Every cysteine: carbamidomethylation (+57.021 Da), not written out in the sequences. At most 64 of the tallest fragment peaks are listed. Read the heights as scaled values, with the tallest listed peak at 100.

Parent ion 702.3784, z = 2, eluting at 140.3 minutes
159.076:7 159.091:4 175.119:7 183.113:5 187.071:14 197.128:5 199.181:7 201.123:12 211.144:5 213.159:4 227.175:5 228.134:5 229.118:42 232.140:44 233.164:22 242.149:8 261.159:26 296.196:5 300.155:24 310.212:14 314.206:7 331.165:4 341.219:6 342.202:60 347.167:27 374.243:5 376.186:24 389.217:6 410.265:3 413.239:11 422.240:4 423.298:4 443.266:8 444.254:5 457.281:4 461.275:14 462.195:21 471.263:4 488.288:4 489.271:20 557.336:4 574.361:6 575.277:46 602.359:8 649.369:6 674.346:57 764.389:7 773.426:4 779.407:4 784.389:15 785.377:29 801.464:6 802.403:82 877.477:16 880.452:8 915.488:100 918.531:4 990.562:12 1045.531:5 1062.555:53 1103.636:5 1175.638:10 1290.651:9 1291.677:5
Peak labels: 175.119: y1; 201.123: a2; 213.159: VL internal; 228.134: QV internal; 229.118: b2; 232.140: y2; 233.164: LF-CO internal; 242.149: LQ internal; 261.159: LF internal; 314.206: a3; 341.219: LQV internal; 342.202: b3; 347.167: y3; 374.243: LFL internal; 376.186: DLF internal; 389.217: FLQ internal; 461.275: a4; 462.195: y4; 471.263: b4-H2O; 488.288: FLQV internal; 489.271: b4; 574.361: a5; 575.277: y5; 602.359: b5; 674.346: y6; 784.389: y7-H2O; 785.377: y7-NH3; 802.403: y7; 915.488: y8; 1045.531: y9-NH3; 1062.555: y9; 1175.638: y10
Putative IDs:
1. LDLFLQVLDDGR	99%
Modified residues: none; Theoretical neutral mass: 1402.7456 Da; Error: -2.4 ppm; Bonds covered: 10 of 11; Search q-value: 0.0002; Order not fixed by the main ion series: L1-D2

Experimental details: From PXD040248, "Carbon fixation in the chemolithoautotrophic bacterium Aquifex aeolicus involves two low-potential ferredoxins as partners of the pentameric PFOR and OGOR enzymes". The sample material stems from Aquifex aeolicus. The enzyme used for digestion was trypsin. Spectra were recorded on Q Exactive using HCD fragmentation.